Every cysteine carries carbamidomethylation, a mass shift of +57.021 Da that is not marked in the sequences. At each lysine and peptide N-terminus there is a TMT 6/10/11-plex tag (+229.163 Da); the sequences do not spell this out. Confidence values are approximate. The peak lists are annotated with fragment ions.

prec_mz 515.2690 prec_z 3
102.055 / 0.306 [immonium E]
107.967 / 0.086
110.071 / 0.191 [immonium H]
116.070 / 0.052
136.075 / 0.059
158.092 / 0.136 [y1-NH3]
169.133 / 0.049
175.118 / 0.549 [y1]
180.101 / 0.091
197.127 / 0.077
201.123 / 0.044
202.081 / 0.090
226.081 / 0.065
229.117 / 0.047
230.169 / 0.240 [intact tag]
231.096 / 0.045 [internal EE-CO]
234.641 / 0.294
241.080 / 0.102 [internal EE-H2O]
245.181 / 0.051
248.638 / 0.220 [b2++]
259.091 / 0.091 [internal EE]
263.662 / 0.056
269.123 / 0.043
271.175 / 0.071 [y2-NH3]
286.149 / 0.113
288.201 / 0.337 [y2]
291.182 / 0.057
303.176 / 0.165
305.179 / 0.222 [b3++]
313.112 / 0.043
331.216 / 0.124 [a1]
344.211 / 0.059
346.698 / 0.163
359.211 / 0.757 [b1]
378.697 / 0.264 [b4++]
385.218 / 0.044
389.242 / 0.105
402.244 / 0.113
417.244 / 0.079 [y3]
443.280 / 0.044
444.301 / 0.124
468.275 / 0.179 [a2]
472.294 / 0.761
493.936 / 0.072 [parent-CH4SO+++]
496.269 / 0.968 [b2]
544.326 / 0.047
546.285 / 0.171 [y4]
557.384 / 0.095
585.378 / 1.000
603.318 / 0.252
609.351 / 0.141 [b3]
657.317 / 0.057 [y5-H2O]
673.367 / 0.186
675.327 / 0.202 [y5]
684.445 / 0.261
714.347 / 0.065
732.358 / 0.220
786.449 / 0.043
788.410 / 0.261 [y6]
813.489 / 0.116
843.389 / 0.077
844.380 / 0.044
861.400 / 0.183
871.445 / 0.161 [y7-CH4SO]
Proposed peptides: {"EHLM(+15.99)LEEELR": "99%"}
Mods: oxidation on M4; Formula: C63[13C]4H111N16[15N]O22S; Share of listed intensity explained: 52%; Protein: Desmoplakin (Dsp, E9Q557)

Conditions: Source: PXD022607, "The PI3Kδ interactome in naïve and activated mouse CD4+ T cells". Organism: Mus musculus. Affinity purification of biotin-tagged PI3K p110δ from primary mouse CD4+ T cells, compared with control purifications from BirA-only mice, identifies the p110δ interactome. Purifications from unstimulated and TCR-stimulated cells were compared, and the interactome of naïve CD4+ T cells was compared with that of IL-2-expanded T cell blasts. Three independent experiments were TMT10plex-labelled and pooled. Experimental condition: material: CD4+ T cell blasts; extract: streptavidin affinity purification; mixed: p110δ-AviTag vs control pull-down, unstimulated vs TCR-stimulated. The digesting enzyme was trypsin. Spectra were recorded on Q Exactive Plus using HCD fragmentation.